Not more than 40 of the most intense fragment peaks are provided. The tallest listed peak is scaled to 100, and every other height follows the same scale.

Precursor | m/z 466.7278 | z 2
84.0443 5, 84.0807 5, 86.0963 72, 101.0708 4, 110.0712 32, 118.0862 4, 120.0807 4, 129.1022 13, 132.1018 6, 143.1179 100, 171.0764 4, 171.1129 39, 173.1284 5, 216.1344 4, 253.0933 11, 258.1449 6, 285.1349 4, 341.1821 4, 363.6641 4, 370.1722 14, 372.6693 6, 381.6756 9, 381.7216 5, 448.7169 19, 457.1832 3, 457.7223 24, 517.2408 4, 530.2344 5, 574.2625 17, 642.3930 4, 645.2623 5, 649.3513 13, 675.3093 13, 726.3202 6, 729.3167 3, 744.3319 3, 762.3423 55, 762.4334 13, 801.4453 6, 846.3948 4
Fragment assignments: 118.0862 y1 | 370.1722 y3 | 517.2408 y4 | 574.2625 y5 | 675.3093 y6 | 762.3423 y7 | 381.6756 y7^2 | 171.1129 b2 | 258.1449 b3 | 744.3319 y7-H2O | 372.6693 y7-H2O^2 | 341.1821 b4-H2O | 143.1179 a2 | 457.7223 p-H2O^2 | 253.0933 internal HD | 285.1349 internal FH | 457.1832 internal GFHD | 86.0963 L/I immonium | 110.0712 H immonium | 120.0807 F immonium
Likeliest peptide: GLSTGFHDV
Match confidence: confident
Elemental formula: C41H61N11O14
Monoisotopic mass: 931.4399 Da
Error: +1.2 ppm
Bond coverage: 6 of 8
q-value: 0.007
From protein: Proton-coupled zinc antiporter SLC30A5 (SLC30A5, Q8TAD4)
Position in protein: 737-745
Neutral mass: 931.441 Da
Order not shown by the fragments: G1-L2, H7-D8

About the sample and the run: Sampled organism(s): Homo sapiens. Experimental condition: run type: fraction series; strain: SK-N-MC expressing HLA-A*02:01; material: cells; health: Ewing sarcoma; treatment: interferon gamma; dose: 100 IU/mL; time: 24 h; extract: HLA class I peptides (bb7.2 immunoprecipitation); fraction: 7. The peptides were measured without protease digestion. Spectra were recorded on Orbitrap Fusion using HCD fragmentation.